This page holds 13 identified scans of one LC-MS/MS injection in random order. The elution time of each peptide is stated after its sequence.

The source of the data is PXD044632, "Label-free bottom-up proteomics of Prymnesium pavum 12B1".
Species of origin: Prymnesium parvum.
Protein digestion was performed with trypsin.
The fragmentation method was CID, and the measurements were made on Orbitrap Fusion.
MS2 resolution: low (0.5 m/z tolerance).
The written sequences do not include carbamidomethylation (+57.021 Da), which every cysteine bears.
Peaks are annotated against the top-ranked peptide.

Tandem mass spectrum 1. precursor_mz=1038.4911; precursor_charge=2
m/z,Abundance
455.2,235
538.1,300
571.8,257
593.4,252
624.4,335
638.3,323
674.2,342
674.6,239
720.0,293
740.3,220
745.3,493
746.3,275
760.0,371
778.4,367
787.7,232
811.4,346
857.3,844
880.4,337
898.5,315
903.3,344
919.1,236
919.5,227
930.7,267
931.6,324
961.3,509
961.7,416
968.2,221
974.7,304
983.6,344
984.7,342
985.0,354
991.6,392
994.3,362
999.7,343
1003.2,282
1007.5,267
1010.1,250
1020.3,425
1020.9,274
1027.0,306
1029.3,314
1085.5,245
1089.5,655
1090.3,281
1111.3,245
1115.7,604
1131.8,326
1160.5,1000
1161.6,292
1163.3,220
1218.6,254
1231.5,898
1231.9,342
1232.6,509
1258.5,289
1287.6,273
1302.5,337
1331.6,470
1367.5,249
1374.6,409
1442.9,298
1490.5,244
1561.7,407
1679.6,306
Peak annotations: 674.2 (y6), 745.3 (y7 +A), 961.3 (y9 +SE), 1089.5 (y10 +Q), 1160.5 (y11 +A), 1231.5 (y12 +A), 1302.5 (y13 +A), 1490.5 (y15 +ST), 1561.7 (y16 +A), 1003.2 (y20++), 1331.6 (b14), 571.8 (y11-H2O++), 1029.3 (precursor-H2O++), 1161.6 (y11 13C)
Putative peptide: ANSLEASTAAAQSEAGLAEER
Certainty: 99%
tR = 76.2 min

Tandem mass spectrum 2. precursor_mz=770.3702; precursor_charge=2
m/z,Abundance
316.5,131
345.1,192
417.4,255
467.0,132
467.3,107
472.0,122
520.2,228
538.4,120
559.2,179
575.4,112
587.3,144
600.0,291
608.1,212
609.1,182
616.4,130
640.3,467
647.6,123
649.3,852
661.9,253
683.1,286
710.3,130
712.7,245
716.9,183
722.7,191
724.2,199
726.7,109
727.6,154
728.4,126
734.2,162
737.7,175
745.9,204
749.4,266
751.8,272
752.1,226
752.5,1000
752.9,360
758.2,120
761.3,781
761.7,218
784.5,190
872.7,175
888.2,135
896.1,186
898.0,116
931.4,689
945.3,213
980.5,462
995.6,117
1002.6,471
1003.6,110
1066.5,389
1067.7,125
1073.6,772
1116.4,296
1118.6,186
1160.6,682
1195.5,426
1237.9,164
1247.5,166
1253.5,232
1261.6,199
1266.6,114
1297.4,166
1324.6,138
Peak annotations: 345.1 (y3 +AVR), 931.4 (y8), 1002.6 (y9 +A), 1073.6 (y10 +A), 1160.6 (y11 +S), 649.3 (y12++ +H), 467.3 (b4), 538.4 (b5 +A), 1066.5 (b10), 1195.5 (b11 +E), 1266.6 (b12 +A), 520.2 (b5-H2O), 710.3 (a7), 761.3 (precursor-H2O++), 1003.6 (y9 13C), 1067.7 (b10 13C)
Putative peptide: LEHSAAEEQAEAVR
Certainty: 99%
tR = 31.6 min

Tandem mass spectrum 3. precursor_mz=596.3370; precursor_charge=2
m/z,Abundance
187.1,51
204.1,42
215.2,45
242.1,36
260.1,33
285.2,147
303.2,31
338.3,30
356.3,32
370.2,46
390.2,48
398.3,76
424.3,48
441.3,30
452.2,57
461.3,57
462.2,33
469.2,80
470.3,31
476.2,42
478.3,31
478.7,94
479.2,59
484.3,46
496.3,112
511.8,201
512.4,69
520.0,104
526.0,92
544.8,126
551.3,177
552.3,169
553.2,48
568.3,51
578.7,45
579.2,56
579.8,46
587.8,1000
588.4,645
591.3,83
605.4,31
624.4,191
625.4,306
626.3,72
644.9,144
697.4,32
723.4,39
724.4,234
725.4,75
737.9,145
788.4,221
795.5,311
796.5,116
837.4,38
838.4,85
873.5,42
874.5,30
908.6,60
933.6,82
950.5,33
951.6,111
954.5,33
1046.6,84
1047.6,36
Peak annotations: 204.1 (y2 +GK), 303.2 (y3 +V), 390.2 (y4 +S), 461.3 (y5 +A), 624.4 (y6 +Y), 723.4 (y7 +V), 837.4 (y8 +N), 950.5 (y9 +I), 242.1 (b2 +QI), 469.2 (b4 +IN), 568.3 (b5 +V), 187.1 (y2-NH3), 285.2 (y3-H2O), 933.6 (y9-NH3), 1046.6 (y10-NH3), 338.3 (b3-NH3), 452.2 (b4-NH3), 551.3 (b5-NH3), 441.3 (a4), 587.8 (precursor-H2O++), 470.3 (b4 13C), 1047.6 (y10-NH3 13C)
Putative peptide: QIINVYASVGK
Certainty: 99%
tR = 70.3 min

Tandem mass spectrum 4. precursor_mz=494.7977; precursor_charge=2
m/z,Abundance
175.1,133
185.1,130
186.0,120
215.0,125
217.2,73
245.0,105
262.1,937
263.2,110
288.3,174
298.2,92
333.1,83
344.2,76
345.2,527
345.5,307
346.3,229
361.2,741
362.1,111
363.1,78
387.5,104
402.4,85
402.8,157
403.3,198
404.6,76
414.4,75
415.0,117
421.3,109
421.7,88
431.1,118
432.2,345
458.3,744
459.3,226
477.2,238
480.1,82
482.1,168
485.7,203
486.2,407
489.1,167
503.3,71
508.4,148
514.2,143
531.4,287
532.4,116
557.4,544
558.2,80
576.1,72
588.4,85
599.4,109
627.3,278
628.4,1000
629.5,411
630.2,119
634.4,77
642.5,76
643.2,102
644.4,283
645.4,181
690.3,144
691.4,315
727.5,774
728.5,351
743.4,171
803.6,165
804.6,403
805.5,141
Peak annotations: 175.1 (y1 +R), 288.3 (y2 +L), 345.2 (y3 +G), 458.3 (y4 +L), 557.4 (y5 +V), 628.4 (y6 +A), 727.5 (y7 +V), 421.3 (y8++ +N), 262.1 (b2 +FN), 361.2 (b3 +V), 432.2 (b4 +A), 531.4 (b5 +V), 644.4 (b6 +L), 344.2 (b3-NH3), 514.2 (b5-NH3), 627.3 (b6-NH3), 333.1 (a3), 503.3 (a5), 485.7 (precursor-H2O++), 362.1 (b3 13C), 459.3 (y4 13C), 532.4 (b5 13C), 558.2 (y5 13C), 629.5 (y6 13C), 728.5 (y7 13C)
Putative peptide: FNVAVLGLR
Certainty: 99%
tR = 91.6 min

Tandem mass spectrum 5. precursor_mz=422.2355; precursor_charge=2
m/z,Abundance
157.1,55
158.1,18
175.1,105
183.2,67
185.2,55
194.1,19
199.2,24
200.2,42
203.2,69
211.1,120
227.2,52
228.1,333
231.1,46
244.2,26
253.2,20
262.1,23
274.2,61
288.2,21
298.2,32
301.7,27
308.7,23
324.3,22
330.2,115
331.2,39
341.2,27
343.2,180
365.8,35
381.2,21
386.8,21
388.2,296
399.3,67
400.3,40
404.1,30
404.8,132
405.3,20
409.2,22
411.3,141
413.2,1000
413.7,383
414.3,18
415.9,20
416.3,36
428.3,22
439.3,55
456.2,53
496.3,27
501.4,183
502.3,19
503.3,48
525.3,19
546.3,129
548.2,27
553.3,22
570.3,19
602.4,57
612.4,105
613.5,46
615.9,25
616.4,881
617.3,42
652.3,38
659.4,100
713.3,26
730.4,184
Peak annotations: 175.1 (y1 +R), 274.2 (y2 +V), 388.2 (y3 +N), 501.4 (y4 +L), 616.4 (y5 +D), 730.4 (y6 +N), 228.1 (b2 +LN), 343.2 (b3 +D), 456.2 (b4 +L), 570.3 (b5 +N), 157.1 (y1-H2O), 211.1 (b2-NH3), 439.3 (b4-NH3), 553.3 (b5-NH3), 652.3 (b6-NH3), 200.2 (a2), 428.3 (a4), 413.2 (precursor-H2O++), 502.3 (y4 13C), 617.3 (y5 13C)
Putative peptide: LNDLNVR
Certainty: 98%
tR = 34.0 min

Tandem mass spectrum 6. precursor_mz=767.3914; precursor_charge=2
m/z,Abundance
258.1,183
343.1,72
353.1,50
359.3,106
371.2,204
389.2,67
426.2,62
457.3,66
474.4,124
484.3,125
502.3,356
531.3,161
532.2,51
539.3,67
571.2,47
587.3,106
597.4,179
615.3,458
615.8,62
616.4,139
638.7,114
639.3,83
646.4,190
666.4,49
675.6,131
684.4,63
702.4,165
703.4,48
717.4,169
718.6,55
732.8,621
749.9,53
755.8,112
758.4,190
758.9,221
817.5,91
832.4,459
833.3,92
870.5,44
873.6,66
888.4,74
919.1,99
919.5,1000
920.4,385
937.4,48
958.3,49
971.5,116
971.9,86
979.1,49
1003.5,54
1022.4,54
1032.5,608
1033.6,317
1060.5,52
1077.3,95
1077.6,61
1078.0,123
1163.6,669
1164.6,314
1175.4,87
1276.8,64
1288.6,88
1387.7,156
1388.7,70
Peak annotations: 359.3 (y3 +IVK), 474.4 (y4 +D), 531.3 (y5 +G), 646.4 (y6 +D), 717.4 (y7 +A), 832.4 (y8 +D), 919.5 (y9 +S), 1032.5 (y10 +L), 1163.6 (y11 +M), 638.7 (y12++ +I), 258.1 (b3 +SGL), 371.2 (b4 +I), 502.3 (b5 +M), 615.3 (b6 +L), 702.4 (b7 +S), 817.5 (b8 +D), 888.4 (b9 +A), 1003.5 (b10 +D), 1060.5 (b11 +G), 1288.6 (b13 +DI), 1387.7 (b14 +V), 457.3 (y4-NH3), 353.1 (b4-H2O), 484.3 (b5-H2O), 597.4 (b6-H2O), 684.4 (b7-H2O), 870.5 (b9-H2O), 587.3 (a6), 758.4 (precursor-H2O++), 532.2 (y5 13C), 703.4 (b7 13C), 718.6 (y7 13C), 833.3 (y8 13C), 920.4 (y9 13C), 1033.6 (y10 13C), 1164.6 (y11 13C), 1388.7 (b14 13C)
Putative peptide: SGLIMLSDADGDIVK
Certainty: 99%
tR = 93.9 min

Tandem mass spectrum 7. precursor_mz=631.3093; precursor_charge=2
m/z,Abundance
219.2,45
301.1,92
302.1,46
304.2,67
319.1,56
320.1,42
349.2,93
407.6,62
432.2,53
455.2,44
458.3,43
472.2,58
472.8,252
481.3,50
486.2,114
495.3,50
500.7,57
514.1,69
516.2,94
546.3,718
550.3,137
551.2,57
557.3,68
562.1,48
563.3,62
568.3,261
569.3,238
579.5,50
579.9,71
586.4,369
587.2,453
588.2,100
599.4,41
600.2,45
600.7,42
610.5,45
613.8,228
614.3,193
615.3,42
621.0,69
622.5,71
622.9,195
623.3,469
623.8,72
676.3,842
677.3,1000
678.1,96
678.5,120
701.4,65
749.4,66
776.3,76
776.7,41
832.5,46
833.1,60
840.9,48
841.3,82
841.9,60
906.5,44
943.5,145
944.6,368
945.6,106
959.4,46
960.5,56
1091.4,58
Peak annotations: 304.2 (y2 +ER), 432.2 (y4 +GA), 676.3 (y6 +PF), 943.5 (y9 +PAV), 472.2 (y9++), 516.2 (y10++ +S), 319.1 (b4), 586.4 (b7 +PAV), 550.3 (y11-H2O++), 301.1 (b4-H2O), 568.3 (b7-H2O), 623.3 (precursor-NH3++)
Putative peptide: SGSSPAVPFGAER
Certainty: 99%
tR = 53.5 min

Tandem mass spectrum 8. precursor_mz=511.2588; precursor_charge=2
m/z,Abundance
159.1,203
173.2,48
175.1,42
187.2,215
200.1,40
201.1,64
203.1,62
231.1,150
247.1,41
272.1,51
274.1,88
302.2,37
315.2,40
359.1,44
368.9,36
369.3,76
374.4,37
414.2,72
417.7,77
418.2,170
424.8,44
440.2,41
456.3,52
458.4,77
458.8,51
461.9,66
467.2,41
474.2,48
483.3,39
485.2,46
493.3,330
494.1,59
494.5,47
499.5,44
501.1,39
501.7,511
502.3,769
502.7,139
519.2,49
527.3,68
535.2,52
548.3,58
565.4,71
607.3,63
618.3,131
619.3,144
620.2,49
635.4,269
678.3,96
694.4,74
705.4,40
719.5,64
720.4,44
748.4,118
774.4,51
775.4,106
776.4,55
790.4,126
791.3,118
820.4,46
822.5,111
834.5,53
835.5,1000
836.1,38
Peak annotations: 548.3 (y5), 635.4 (y6 +S), 748.4 (y7 +I), 835.5 (y8 +S), 418.2 (y8++), 187.2 (b2 +SV), 274.1 (b3 +S), 774.4 (b8), 231.1 (y2-NH3), 302.2 (y3-NH3), 618.3 (y6-NH3), 369.3 (b4-H2O), 456.3 (b5-H2O), 159.1 (a2), 502.3 (precursor-H2O++)
Putative peptide: SVSISNDATK
Certainty: 99%
tR = 21.8 min

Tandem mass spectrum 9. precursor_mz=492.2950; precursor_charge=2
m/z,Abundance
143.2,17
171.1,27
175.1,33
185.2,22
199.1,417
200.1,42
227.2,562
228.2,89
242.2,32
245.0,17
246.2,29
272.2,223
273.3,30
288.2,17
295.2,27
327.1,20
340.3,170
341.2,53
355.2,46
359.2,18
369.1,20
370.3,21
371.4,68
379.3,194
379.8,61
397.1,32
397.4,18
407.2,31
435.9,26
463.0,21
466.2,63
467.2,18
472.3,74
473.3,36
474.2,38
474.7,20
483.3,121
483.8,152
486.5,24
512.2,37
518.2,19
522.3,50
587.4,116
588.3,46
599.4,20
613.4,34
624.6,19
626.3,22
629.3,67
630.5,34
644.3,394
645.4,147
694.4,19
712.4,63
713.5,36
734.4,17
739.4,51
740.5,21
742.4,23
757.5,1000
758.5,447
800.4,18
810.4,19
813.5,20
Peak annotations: 175.1 (y1 +R), 272.2 (y2 +P), 371.4 (y3 +V), 472.3 (y4 +T), 587.4 (y5 +D), 644.3 (y6 +G), 757.5 (y7 +L), 435.9 (y8++ +L), 227.2 (b2 +LL), 340.3 (b3 +L), 613.4 (b6 +GDT), 712.4 (b7 +V), 626.3 (y6-H2O), 739.4 (y7-H2O), 199.1 (a2), 379.3 (b4-H2O or y7++), 483.3 (precursor-H2O++), 588.3 (y5 13C), 645.4 (y6 13C), 713.5 (b7 13C), 758.5 (y7 13C)
Putative peptide: LLLGDTVPR
Certainty: 99%
tR = 68.7 min

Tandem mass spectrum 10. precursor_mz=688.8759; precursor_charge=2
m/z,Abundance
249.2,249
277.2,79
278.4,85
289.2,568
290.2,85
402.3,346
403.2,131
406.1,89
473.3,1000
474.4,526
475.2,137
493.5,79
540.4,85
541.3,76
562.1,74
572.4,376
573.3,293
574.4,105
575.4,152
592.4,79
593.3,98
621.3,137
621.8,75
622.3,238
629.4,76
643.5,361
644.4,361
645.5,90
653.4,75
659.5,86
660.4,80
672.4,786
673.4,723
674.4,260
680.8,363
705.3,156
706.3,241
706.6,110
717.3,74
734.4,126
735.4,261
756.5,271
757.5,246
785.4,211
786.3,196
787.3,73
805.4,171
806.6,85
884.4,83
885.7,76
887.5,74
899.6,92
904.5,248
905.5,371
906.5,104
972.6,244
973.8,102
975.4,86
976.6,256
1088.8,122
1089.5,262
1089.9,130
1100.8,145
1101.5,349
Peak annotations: 289.2 (y3 +GGR), 402.3 (y4 +L), 473.3 (y5 +A), 572.4 (y6 +V), 643.5 (y7 +A), 756.5 (y8 +L), 1100.8 (y11 +ESQ), 277.2 (b2 +YL), 406.1 (b3 +E), 621.3 (b5 +SQ), 734.4 (b6 +L), 805.4 (b7 +A), 904.5 (b8 +V), 975.4 (b9 +A), 1088.8 (b10 +L), 717.3 (b6-NH3), 887.5 (b8-NH3), 249.2 (a2), 593.3 (a5), 680.8 (precursor-NH3++), 403.2 (y4 13C), 806.6 (b7 13C)
Putative peptide: YLESQLAVALGGR
Certainty: 99%
tR = 89.7 min

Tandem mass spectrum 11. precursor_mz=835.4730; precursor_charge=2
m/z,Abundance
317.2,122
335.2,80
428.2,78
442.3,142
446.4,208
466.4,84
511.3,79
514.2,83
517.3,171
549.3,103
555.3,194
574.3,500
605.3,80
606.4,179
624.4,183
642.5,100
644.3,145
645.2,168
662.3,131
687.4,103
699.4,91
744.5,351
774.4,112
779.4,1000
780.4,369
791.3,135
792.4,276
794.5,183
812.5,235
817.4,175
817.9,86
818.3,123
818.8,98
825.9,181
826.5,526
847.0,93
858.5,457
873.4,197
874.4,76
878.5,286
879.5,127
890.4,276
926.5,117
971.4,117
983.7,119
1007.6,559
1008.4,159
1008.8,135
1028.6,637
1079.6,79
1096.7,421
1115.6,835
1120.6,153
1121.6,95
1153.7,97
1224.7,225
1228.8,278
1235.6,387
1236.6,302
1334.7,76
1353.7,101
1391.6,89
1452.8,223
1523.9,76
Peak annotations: 317.2 (y3 +VAK), 446.4 (y4 +E), 517.3 (y5 +A), 574.3 (y6 +G), 687.4 (y7 +L), 744.5 (y8 +G), 858.5 (y9 +N), 1028.6 (y11 +GL), 1115.6 (y12 +S), 1228.8 (y13 +I), 442.3 (b5), 555.3 (b6 +I), 642.5 (b7 +S), 699.4 (b8 +G), 812.5 (b9 +L), 926.5 (b10 +N), 983.7 (b11 +G), 1096.7 (b12 +L), 1153.7 (b13 +G), 1224.7 (b14 +A), 1353.7 (b15 +E), 1452.8 (b16 +V), 1523.9 (b17 +A), 428.2 (y4-H2O), 624.4 (b7-H2O), 794.5 (b9-H2O), 1079.6 (b12-NH3), 826.5 (precursor-H2O++)
Putative peptide: AASVLISGLNGLGAEVAK
Certainty: 99%
tR = 100.6 min

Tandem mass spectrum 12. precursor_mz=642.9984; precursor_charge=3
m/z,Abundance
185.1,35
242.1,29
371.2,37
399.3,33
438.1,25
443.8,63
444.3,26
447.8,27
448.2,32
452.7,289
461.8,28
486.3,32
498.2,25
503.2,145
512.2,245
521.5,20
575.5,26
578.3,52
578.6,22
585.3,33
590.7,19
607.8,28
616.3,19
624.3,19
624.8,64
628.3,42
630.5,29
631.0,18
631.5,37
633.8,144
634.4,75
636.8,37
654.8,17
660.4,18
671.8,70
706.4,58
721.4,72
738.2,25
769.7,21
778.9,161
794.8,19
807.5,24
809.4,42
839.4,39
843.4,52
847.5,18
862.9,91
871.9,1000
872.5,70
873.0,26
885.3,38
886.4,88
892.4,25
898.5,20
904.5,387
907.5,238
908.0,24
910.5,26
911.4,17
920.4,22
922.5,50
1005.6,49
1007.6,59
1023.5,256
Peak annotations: 578.3 (y5), 706.4 (y6 +Q), 807.5 (y7 +T), 904.5 (y8 +P), 1005.6 (y9 +T), 628.3 (y11++ +HI), 671.8 (y12++ +S), 721.4 (y13++ +V), 778.9 (y14++ +D), 843.4 (y15++ +E), 871.9 (y16++ +G), 907.5 (y17++ +A), 185.1 (b2 +LA), 242.1 (b3 +G), 371.2 (b4 +E), 486.3 (b5 +D), 585.3 (b6 +V), 809.4 (b8 +SH), 922.5 (b9 +I), 461.8 (b9++), 1023.5 (b10 +T), 512.2 (b10++), 886.4 (y8-H2O), 862.9 (y16-H2O++), 452.7 (b9-H2O++ or y8++)
Putative peptide: LAGEDVSHITPTQGFNIK
Certainty: 99%
tR = 77.4 min

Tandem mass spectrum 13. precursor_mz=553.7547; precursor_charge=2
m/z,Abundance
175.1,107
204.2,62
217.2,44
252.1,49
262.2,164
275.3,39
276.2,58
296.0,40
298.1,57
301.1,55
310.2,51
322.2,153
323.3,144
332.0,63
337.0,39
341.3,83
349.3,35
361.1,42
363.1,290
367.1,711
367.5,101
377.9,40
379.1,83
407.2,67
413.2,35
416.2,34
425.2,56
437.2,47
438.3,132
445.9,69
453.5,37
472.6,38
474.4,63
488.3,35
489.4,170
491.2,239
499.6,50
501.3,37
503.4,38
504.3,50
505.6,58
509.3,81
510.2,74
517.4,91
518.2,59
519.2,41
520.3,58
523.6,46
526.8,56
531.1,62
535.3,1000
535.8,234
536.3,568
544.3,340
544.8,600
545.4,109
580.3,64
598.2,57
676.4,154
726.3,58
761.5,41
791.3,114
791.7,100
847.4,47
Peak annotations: 175.1 (y1 +R), 276.2 (y2 +T), 363.1 (y3 +S), 491.2 (y4 +Q), 676.4 (y6 +GQ), 791.3 (y7 +D), 489.4 (y9++ +SV), 217.2 (b2 +ES), 488.3 (b5 +VDG), 298.1 (b3-H2O), 413.2 (b4-H2O), 598.2 (b6-H2O), 726.3 (b7-H2O), 544.8 (precursor-H2O++)
Putative peptide: ESVDGQQSTR
Certainty: 99%
tR = 9.8 min